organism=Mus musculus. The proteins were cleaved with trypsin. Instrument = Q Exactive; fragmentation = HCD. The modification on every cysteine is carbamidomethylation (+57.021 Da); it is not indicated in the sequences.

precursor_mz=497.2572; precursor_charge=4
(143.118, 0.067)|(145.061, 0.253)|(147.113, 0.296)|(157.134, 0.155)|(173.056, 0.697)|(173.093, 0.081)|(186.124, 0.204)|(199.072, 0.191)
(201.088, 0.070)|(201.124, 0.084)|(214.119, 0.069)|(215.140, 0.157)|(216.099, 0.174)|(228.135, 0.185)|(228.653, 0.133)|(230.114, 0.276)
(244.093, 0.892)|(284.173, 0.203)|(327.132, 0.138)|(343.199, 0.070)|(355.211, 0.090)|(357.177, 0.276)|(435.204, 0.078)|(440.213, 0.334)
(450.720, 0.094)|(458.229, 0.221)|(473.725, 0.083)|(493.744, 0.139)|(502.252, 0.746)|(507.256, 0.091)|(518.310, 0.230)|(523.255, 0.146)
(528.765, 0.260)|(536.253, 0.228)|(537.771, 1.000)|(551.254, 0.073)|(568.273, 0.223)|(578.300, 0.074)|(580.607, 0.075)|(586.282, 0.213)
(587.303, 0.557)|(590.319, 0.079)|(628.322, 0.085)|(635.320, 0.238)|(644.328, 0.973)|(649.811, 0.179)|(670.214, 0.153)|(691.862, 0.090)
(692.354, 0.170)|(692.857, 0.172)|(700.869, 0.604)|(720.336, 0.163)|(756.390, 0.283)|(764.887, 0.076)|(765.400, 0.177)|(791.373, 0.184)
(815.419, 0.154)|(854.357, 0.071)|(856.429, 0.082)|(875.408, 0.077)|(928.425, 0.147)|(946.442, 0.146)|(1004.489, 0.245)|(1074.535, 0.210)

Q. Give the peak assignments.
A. 537.771 = y9++, 644.328 = y11++, 244.093 = b3+, 502.252 = y8++, 173.056 = b2+, 700.869 = y12++, 587.303 = y10++, 440.213 = b5-H2O+, 147.113 = y1+, 756.390 = y13-NH3++, 230.114 = internal TQ, 357.177 = b4+, 528.765 = y9-H2O++, 145.061 = a2+, 635.320 = y11-H2O++, 568.273 = b6-H2O+, 458.229 = b5+, 586.282 = b6+, 1074.535 = y9+, 186.124 = internal NV-CO, 284.173 = y2+, 228.135 = internal LN, 216.099 = a3+, 692.857 = y12-NH3++ isotope, 692.354 = y12-NH3++, 215.140 = internal LT, 815.419 = y14++, 493.744 = y8-NH3++, 355.211 = y3+, 691.862 = y12-H2O++, 856.429 = y7+, 173.093 = internal Q(+0.98)A-CO, 578.300 = y10-H2O++, 343.199 = internal LTQ, 201.088 = internal Q(+0.98)A, 214.119 = internal NV

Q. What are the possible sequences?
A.
- DGALTQLNVAFSREQ(+0.98)AHK (95%)